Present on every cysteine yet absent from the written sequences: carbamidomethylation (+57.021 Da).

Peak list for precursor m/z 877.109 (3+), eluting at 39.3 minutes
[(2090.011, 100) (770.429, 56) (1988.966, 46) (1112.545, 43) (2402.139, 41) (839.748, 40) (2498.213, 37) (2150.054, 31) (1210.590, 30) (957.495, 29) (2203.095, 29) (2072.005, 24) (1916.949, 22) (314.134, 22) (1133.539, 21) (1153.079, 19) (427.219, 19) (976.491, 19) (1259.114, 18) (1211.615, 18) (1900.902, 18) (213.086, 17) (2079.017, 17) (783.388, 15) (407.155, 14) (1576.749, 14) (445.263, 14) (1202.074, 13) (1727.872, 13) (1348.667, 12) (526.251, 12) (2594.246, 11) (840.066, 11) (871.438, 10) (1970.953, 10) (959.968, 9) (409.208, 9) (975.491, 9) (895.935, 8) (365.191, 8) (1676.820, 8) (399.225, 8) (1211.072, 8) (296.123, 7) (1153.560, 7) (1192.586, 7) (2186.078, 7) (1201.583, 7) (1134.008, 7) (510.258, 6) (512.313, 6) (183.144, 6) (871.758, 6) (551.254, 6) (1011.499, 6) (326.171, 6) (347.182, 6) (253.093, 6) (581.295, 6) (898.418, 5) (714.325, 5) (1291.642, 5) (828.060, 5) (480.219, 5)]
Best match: IPDTLTAQNVNNHVTLDKESYEK
Estimated probability: 99%
Close rivals: none
Molecular formula: C113H181N31O41 | Matched intensity: 52% | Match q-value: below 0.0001 | From protein: Uncharacterized protein (SMACR_06292, A0A8S8ZWH9) | Organism: Sordaria macrospora | Observed mass: 2628.305 Da | Residues whose order the peaks leave open: I1-D3, A7-V10, K18-E19, S20-K23
Assignments: y4 at 526.251, y6 +KE at 783.388, y7 +D at 898.418, y8 +L at 1011.499, y9 +T at 1112.545, y10 +V at 1211.615, y11 +H at 1348.667, y13 +NN at 1576.749, y17 at 1988.966, y18 +T at 2090.011, y19 +L at 2203.095, b3 +IPD at 326.171, b4 +T at 427.219, y16-NH3 at 1900.902, y17-H2O at 1970.953, y18-H2O at 2072.005, y19-NH3 at 2186.078, y21-NH3 at 2402.139, y21-NH3(2+) at 1201.583, y22-H2O at 2498.213, b4-H2O at 409.208, a4 at 399.225, prec-NH3(3+) at 871.438, internal PD at 213.086, internal PDT-H2O at 296.123, internal PDT at 314.134, y21-NH3(2+) isotope at 1202.074

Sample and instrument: This one is from Sordaria macrospora. Recorded for this sample: strain: R19027 (wild type); genotype: wild type; genome: PRJNA391581; material: mycelium; time: 7 days; medium: BMM liquid medium; method: trypsin digestion, pH 8. Protein cleavage by trypsin.